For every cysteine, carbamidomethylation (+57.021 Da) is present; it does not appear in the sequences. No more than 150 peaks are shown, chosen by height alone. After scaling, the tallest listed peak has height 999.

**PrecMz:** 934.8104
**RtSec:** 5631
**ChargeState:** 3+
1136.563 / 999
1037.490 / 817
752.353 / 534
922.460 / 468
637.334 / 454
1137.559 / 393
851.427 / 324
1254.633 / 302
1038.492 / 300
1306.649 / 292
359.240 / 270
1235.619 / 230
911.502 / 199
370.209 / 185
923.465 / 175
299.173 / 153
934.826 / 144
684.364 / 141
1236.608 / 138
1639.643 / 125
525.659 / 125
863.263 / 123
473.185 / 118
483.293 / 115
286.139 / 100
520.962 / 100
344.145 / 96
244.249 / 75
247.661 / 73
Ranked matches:
  ALNALNSQVLDDLEAVVDAVDYDAIR: 99%
Mods: none; Molecular formula: C121H196N32O44; Theoretical neutral mass: 2801.4083 Da; Mass error: +0.4 ppm; Share of listed intensity explained: 88%; Bonds covered: 15 of 25; Order not shown by the fragments: A1-N3, N6-S7, Q8-V9, L10-D12, L13-E14, Y22-D23, A24-R26
Marked peaks:
mz,ion
1136.563,y10
1037.490,y9
752.353,y6
922.460,y8
637.334,y5
1137.559,y10 M+1
851.427,y7
1254.633,b12
1038.492,y9 M+1
1306.649,y12
359.240,y3
1235.619,y11
911.502,b9
370.209,b4
923.465,y8 M+1
299.173,b3
684.364,b7
473.185,internal DDLE
483.293,b5
286.139,internal VDA
344.145,internal LDD

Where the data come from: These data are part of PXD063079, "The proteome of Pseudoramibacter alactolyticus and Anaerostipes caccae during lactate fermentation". The study's record names Anaerostipes caccae and Pseudoramibacter alactolyticus. Proteomics of the chain-elongating bacteria Pseudoramibacter alactolyticus and Anaerostipes caccae grown on lactate with added acetate. For P. alactolyticus, the effect of leaving out acetate on the soluble proteome was also tested by comparing cultures grown on lactate with and without acetate. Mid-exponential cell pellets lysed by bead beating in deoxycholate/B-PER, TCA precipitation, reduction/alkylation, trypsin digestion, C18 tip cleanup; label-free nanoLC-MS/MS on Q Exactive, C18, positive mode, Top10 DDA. Experimental condition: material: cells; time: mid-exponential phase. The digestion used trypsin. Instrument used: Q Exactive. Fragmentation used: HCD.